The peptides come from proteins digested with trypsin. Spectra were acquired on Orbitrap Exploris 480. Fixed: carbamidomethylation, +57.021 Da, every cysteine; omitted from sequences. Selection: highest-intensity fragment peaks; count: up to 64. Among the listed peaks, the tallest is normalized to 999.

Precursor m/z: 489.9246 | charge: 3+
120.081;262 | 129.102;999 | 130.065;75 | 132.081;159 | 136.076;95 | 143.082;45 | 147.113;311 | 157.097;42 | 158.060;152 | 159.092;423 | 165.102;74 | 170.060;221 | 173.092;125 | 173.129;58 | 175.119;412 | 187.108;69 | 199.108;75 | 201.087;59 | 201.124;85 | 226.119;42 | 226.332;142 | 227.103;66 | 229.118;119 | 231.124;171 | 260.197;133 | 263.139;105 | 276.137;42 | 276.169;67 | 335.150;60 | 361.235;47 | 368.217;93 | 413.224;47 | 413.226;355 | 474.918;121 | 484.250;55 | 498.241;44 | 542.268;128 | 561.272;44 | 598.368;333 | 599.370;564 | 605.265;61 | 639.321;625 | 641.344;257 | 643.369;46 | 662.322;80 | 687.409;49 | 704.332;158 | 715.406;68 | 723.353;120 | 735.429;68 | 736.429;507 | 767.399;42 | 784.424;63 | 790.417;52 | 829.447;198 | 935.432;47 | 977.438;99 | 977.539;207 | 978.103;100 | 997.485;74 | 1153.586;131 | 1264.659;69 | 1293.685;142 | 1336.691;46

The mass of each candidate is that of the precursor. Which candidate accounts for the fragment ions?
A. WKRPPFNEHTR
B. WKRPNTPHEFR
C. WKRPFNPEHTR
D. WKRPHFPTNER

Option: C; peptide: WKRPFNPEHTR. Ion matches (b and y): 7 for A, 5 for B, 10 for C and 4 for D.

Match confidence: 99%
Labelled peaks: 120.081 (immonium F); 159.092 (immonium W); 175.119 (y1); 276.169 (y2); 413.226 (y3); 484.250 (prec-17^3); 542.268 (y4); 639.321 (y5); 641.344 (y10^2); 687.409 (a5); 715.406 (b5); 829.447 (b6); 997.485 (y8); 1153.586 (y9); 1264.659 (y10-17)